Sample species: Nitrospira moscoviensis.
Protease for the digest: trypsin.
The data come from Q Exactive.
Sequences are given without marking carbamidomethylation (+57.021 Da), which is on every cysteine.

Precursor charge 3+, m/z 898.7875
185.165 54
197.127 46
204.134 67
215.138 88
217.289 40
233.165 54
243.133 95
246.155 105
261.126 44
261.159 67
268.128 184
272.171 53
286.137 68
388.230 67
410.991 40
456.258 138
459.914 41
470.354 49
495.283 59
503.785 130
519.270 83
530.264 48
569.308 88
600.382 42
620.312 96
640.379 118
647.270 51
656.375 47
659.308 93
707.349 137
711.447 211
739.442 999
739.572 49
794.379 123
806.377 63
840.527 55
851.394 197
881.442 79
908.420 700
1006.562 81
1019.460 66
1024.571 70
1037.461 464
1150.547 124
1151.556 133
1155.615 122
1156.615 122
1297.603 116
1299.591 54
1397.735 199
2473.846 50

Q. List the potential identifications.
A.
- RLADALVPSTMLEFLEGGSSTMAAAR [99%]

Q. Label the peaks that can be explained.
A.
m/z 197.127: VP internal
m/z 215.138: LE-CO internal
m/z 233.165: FL-CO internal
m/z 243.133: LE internal
m/z 246.155: y2
m/z 261.159: FL internal
m/z 268.128: PST-H2O internal
m/z 286.137: PST internal
m/z 388.230: y4
m/z 456.258: b4
m/z 503.785: b10-H2O 2+
m/z 519.270: y5
m/z 530.264: PSTML internal
m/z 569.308: b11-H2O 2+
m/z 620.312: y6
m/z 640.379: b6
m/z 659.308: PSTMLE internal
m/z 707.349: y7
m/z 711.447: a7
m/z 739.442: b7
m/z 794.379: y8
m/z 851.394: y9
m/z 908.420: y10
m/z 1006.562: b10-H2O
m/z 1019.460: y11-H2O
m/z 1024.571: b10
m/z 1037.461: y11
m/z 1150.547: y12
m/z 1151.556: y12 M+1
m/z 1155.615: b11
m/z 1156.615: b11 M+1
m/z 1297.603: y13
m/z 1397.735: b13

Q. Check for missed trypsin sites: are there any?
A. Yes, 1; the enzyme did not cut after R1.

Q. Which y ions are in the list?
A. y2, y4, y5, y6, y7, y8, y9, y10, y11, y12 and y13.